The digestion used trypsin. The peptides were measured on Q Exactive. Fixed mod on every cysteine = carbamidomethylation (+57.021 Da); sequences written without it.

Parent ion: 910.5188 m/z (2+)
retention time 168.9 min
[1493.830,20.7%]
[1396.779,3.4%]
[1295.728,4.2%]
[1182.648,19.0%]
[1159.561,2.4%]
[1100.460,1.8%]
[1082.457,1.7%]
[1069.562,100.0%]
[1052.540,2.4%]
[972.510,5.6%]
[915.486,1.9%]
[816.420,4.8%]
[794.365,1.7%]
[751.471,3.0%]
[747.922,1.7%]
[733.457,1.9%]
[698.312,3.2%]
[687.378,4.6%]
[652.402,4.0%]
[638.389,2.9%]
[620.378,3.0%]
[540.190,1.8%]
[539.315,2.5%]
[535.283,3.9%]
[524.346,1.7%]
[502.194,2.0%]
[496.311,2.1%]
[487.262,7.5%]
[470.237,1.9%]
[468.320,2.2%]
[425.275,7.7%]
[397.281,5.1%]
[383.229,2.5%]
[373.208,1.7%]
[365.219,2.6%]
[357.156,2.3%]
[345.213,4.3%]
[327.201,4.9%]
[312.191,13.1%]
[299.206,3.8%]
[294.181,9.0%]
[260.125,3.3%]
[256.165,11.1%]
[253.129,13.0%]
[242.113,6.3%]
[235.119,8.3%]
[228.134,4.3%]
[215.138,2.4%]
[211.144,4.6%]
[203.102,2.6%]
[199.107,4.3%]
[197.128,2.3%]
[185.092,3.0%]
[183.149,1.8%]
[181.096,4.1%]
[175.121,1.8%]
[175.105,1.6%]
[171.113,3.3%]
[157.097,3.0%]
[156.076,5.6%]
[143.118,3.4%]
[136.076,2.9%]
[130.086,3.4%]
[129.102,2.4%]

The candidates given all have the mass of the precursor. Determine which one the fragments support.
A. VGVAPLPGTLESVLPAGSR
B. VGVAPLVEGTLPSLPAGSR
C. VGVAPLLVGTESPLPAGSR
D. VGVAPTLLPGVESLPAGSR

It's D: VGVAPTLLPGVESLPAGSR. The counts of b and y ions that match are 8 for A, 8 for B, 7 for C and 17 for D.

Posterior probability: 0.99
What each peak is:
- a2, 129.10
- internal VA-CO, 143.12
- b2, 157.10
- internal VA, 171.11
- y1, 175.12
- internal PT-H2O, 181.10
- internal LP-CO, 183.15
- internal TL-H2O, 197.13
- internal PT, 199.11
- internal LP, 211.14
- internal TL, 215.14
- internal GVA, 228.13
- b3, 256.17
- internal PTL-H2O, 294.18
- a4, 299.21
- internal PTL, 312.19
- b4, 327.20
- internal APTL, 383.23
- internal PTLL, 425.28
- y5-NH3, 470.24
- y5, 487.26
- y11++, 535.28
- b7-H2O, 620.38
- b7, 638.39
- y7, 687.38
- b8-H2O, 733.46
- b8, 751.47
- y8, 816.42
- y9, 915.49
- y10, 972.51
- y11-NH3, 1052.54
- y11, 1069.56
- y12, 1182.65
- y13, 1295.73
- y14, 1396.78
- y15, 1493.83